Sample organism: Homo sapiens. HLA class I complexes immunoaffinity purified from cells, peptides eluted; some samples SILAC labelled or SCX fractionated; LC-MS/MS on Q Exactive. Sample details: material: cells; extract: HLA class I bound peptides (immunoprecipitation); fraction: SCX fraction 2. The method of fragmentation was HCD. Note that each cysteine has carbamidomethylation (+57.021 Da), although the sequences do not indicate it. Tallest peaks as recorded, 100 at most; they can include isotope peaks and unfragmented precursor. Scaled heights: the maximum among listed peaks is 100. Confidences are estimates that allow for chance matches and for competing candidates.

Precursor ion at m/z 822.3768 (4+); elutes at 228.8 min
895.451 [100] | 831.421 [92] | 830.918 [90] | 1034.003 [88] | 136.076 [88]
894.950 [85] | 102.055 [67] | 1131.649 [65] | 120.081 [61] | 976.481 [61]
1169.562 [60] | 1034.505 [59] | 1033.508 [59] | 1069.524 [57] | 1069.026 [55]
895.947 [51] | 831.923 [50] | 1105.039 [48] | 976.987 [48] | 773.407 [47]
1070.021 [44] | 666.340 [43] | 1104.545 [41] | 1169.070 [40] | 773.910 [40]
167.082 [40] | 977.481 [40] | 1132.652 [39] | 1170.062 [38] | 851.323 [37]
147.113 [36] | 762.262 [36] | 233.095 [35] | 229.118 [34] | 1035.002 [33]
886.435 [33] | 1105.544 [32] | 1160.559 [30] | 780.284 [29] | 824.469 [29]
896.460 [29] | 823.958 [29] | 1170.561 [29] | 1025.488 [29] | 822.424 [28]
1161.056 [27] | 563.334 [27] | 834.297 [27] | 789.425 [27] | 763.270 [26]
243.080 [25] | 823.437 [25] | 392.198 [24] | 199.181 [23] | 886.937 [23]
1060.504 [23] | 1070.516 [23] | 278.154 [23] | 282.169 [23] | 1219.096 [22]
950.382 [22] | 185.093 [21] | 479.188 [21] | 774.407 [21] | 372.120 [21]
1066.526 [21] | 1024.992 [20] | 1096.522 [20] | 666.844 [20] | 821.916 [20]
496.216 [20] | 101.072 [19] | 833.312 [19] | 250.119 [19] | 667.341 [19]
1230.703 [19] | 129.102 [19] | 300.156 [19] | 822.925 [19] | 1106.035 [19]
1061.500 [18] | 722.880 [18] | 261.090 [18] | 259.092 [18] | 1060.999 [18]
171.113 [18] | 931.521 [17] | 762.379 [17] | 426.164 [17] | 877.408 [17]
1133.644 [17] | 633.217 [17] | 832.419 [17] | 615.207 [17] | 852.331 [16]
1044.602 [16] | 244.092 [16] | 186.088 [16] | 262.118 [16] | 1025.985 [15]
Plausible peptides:
1. EMEENFAVEAANYQDTIGRLQDEIQNMK (confidence 0.99)
Chemical formula: C138H216N38O51S2; Mass error: -4.2 ppm; Backbone bonds with an ion: 19 of 27; Protein: Vimentin (VIM, P08670); Protein positions: 346-373; Taxon: Homo sapiens
Fragment ions: 101.07 (imm. Q), 102.06 (a_1), 120.08 (imm. F), 129.10 (y_1-H2O), 136.08 (imm. Y), 147.11 (y_1), 171.11 (internal AV), 186.09 (internal AN), 229.12 (internal VE), 233.10 (a_2), 243.08 (b_2-H2O), 244.09 (internal EN), 259.09 (internal EE), 261.09 (b_2), 262.12 (internal NF), 278.15 (y_2), 300.16 (internal AVE), 372.12 (b_3-H2O), 392.20 (y_3), 615.21 (b_5-H2O), 633.22 (b_5), 666.34 (y_11^2), 666.84 (y_11^2 iso1), 667.34 (y_11^2 iso2), 722.88 (y_12^2), 762.26 (b_6-H2O), 762.38 (y_6), 763.27 (b_6-H2O iso1), 773.41 (y_13^2), 773.91 (y_13^2 iso1), 774.41 (y_13^2 iso2), 780.28 (b_6), 830.92 (y_14^2), 831.42 (y_14^2 iso1), 831.92 (y_14^2 iso2), 832.42 (y_14^2 iso3), 833.31 (b_7-H2O), 834.30 (b_7-NH3), 851.32 (b_7), 852.33 (b_7 iso1), 877.41 (y_7), 886.44 (y_15-NH3^2), 886.94 (y_15-NH3^2 iso1), 894.95 (y_15^2), 895.45 (y_15^2 iso1), 895.95 (y_15^2 iso2), 950.38 (b_8), 976.48 (y_16^2), 976.99 (y_16^2 iso1), 977.48 (y_16^2 iso2), 1024.99 (y_17-NH3^2), 1025.49 (y_17-NH3^2 iso1), 1025.99 (y_17-NH3^2 iso2), 1033.51 (y_17^2), 1034.00 (y_17^2 iso1), 1034.51 (y_17^2 iso2), 1035.00 (y_17^2 iso3), 1060.50 (y_18-NH3^2), 1061.00 (y_18-NH3^2 iso1), 1061.50 (y_18-NH3^2 iso2), 1069.03 (y_18^2), 1069.52 (y_18^2 iso1), 1070.02 (y_18^2 iso2), 1070.52 (y_18^2 iso3), 1104.55 (y_19^2), 1105.04 (y_19^2 iso1), 1105.54 (y_19^2 iso2), 1160.56 (y_20-NH3^2), 1161.06 (y_20-NH3^2 iso1), 1169.07 (y_20^2), 1169.56 (y_20^2 iso1), 1170.06 (y_20^2 iso2), 1170.56 (y_20^2 iso3)